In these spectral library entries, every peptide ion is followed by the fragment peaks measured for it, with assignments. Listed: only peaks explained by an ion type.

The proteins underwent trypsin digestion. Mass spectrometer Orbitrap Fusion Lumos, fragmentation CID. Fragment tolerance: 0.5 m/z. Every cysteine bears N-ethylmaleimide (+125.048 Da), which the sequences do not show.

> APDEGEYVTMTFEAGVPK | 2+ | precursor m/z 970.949
599.1[150] "b6"
734.1[193] "a7"
747.1[151] "y7"
762.1[340] "b7"
763.1[200] "b7 iso1"
861.1[374] "b8"
935.2[359] "y17(2+)"
944.3[278] "b9-H2O"
961.9[344] "prec-H2O(2+)"
979.3[230] "y9"
1075.2[153] "b10-H2O"
1080.3[1000] "y10"
1179.6[659] "y11"
1323.5[220] "b12-H2O"
1342.6[625] "y12"
1454.6[140] "y13-NH3"
1470.4[146] "b13"
1471.6[155] "y13"
1528.6[188] "y14"
1697.6[438] "b16"
ID confidence: very strong

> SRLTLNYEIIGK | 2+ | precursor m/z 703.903
317.2[210] "y3"
430.1[170] "y4 or a4"
489.3[150] "b8(2+)"
571.2[98] "b5"
582.6[362] "y10(2+)"
631.0[106] "b11(2+)"
668.2[71] "b6-NH3"
694.8[253] "prec-H2O(2+)"
949.5[96] "y8"
977.5[971] "b8"
1062.6[94] "a9"
1090.5[1000] "b9"
1203.7[849] "b10"
1260.7[464] "b11"
ID confidence: very strong

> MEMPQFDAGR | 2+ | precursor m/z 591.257
261.0[338] "b2"
303.1[47] "y3"
392.0[250] "b3"
395.6[110] "y7(2+)"
418.1[40] "y4"
461.1[434] "y8(2+) or a4"
547.2[60] "y5-H2O"
565.1[57] "y5"
582.3[158] "prec-H2O(2+)"
764.3[33] "b6"
790.1[1000] "y7"
879.1[32] "b7"
921.2[327] "y8"
950.2[27] "b8"
1007.4[51] "b9"
ID confidence: very strong

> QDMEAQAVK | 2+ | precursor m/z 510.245
147.1[21] "y1"
246.2[23] "y2"
317.2[69] "y3"
358.1[88] "b3-NH3"
359.2[24] "b3-NH3 iso1"
388.7[40] "y7(2+)"
445.1[68] "y4"
501.2[1000] "prec-H2O(2+)"
516.3[138] "y5"
558.0[65] "b5-NH3"
645.1[77] "y6"
757.3[71] "b7-NH3"
776.2[59] "y7"
856.1[115] "b8-NH3"
891.4[27] "y8"
ID confidence: very strong